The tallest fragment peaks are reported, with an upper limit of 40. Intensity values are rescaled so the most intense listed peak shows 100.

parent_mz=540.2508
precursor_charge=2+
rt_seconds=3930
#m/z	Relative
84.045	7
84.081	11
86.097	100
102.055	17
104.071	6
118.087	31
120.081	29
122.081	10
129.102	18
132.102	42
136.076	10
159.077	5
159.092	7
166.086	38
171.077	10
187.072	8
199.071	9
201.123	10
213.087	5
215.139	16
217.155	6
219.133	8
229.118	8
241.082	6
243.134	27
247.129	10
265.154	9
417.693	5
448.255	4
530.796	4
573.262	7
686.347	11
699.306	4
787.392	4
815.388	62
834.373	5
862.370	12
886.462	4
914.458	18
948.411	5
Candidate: LELEM[Oxidation]NSDL, 90%
Intensity explained: 38% | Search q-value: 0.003 | Protein: Small ribosomal subunit protein eS7 (RPS7, P62081) | Residues: 28-36 | Taxon: Homo sapiens | Order taken from the database: L1-E2, L3-S7
Ion assignments:
| m/z | ion |
|---|---|
| 84.045 | imm E-H2O |
| 86.097 | imm L/I |
| 102.055 | imm E |
| 132.102 | y(1)+ |
| 215.139 | a(2)+ |
| 229.118 | y(2)-H2O+ |
| 243.134 | b(2)+ |
| 247.129 | y(2)+ |
| 948.411 | b(8)+ |

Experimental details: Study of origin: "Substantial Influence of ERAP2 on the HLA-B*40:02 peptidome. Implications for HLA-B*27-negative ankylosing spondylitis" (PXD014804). This one is from Homo sapiens. Conditions of this sample: strain: HMy2.C1R transfected with HLA-B*40:02; material: B lymphoblastoid cells; extract: HLA class I-bound peptides (W6/32 immunoaffinity, acid elution). Enzyme field: none; sample not digested. The measurements used Q Exactive as the mass spectrometer and HCD for fragmentation.